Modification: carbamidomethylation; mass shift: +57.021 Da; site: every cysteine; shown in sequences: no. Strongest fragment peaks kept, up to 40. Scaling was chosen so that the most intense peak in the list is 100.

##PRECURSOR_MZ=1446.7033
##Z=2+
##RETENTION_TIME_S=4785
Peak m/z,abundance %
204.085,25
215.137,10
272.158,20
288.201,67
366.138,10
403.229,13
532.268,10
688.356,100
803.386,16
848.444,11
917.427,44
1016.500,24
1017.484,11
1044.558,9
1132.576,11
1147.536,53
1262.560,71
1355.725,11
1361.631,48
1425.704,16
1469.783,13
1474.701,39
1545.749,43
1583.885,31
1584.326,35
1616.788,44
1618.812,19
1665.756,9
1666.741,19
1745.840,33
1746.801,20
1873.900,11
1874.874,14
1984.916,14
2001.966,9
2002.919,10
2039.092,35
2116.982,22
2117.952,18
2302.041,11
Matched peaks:
mz,ion
215.137,b2
272.158,b3
288.201,y2
403.229,y3
532.268,y4
688.356,y6
803.386,y7
917.427,y8
1016.500,y9
1147.536,y10
1262.560,y11
1361.631,y12
1474.701,y13
1545.749,y14
1616.788,y15
1745.840,b16
1873.900,y17
1984.916,y18-NH3
2001.966,y18
2116.982,y19
Candidate peptides:
1. TLGLYGK[+43.0058]DQQEAALVDMVNDGVEDLR, 90%
PTMs: carbamylation on K7
Theoretical neutral mass: 2891.3971 Da
Error: -1.7 ppm
Share of listed intensity explained: 67%
Backbone bonds with an ion: 18 of 25
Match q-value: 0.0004
Protein: Glutathione S-transferase P (GSTP1, P09211)
Position in protein: 76-101
Neutral mass: 2891.392 Da

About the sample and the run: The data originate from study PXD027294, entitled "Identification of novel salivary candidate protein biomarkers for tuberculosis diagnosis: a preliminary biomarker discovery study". Species sampled: Homo sapiens. Conditions of this sample: material: saliva. The digestion used trypsin. These are HCD spectra acquired on Q Exactive.